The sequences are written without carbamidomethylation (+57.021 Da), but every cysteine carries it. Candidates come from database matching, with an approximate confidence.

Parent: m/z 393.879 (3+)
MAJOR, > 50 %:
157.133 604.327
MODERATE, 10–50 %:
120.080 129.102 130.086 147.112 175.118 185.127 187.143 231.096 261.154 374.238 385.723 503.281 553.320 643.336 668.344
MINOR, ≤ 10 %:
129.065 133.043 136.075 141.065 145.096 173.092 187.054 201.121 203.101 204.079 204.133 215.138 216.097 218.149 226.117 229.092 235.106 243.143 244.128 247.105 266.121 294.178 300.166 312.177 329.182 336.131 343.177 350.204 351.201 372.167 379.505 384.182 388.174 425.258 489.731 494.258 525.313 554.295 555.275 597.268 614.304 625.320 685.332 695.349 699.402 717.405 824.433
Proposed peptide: LAGGGGVDGAIHR, probability 99%
Mods: none | Molecular formula: C49H82N18O16 | Cleavages seen: 7 of 12 | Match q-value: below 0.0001 | Neutral mass: 1178.615 Da | Stretches of unproven order: L1-A2, G6-V7, G9-A10
Labelled peaks: 157.133 [a2], 185.127 [b2], 668.344 [y6], 175.118 [y1], 553.320 [y5], 312.177 [y2], 229.092 [int GGGG], 425.258 [y3], 824.433 [y8]

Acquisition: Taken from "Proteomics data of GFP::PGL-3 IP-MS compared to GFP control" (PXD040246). Source species: Caenorhabditis elegans. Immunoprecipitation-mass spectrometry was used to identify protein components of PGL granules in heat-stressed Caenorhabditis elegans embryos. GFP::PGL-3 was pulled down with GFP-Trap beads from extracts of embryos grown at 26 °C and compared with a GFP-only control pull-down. Recorded for this sample: material: embryos; treatment: heat stress (26 °C); extract: GFP-Trap immunoprecipitation. Proteins were cut into peptides with trypsin. The instrument in this experiment was Orbitrap Exploris 480; ions were fragmented by HCD.